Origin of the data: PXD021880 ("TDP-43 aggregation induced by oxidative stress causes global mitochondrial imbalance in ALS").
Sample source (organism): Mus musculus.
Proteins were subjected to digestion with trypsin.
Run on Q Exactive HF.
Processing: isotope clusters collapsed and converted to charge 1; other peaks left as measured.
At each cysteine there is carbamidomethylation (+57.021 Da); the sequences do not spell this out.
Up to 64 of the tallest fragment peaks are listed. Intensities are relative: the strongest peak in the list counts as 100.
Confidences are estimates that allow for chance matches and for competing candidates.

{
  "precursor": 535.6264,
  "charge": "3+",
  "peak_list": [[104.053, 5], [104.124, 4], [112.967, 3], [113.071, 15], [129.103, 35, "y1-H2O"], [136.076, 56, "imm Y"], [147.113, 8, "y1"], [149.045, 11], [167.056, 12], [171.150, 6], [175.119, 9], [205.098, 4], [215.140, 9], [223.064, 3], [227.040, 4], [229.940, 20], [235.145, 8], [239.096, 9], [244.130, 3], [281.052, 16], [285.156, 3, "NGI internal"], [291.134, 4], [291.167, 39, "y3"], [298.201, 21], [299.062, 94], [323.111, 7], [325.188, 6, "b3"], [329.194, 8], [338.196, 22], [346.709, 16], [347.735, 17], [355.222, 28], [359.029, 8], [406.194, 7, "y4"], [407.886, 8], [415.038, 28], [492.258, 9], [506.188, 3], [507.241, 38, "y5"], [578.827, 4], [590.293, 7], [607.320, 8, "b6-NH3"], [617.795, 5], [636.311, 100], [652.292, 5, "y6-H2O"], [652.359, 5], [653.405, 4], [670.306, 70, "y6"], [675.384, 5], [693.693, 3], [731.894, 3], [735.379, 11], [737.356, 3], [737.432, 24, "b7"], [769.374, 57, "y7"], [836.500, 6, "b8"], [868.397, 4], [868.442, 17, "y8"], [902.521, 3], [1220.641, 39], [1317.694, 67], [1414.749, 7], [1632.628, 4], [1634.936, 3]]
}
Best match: NPLKNGIVVYTDGSK
ID confidence: very high
Mods: none
Chemical formula: C71H117N19O23
Mass error: +0.2 ppm
Bond coverage: 8 of 14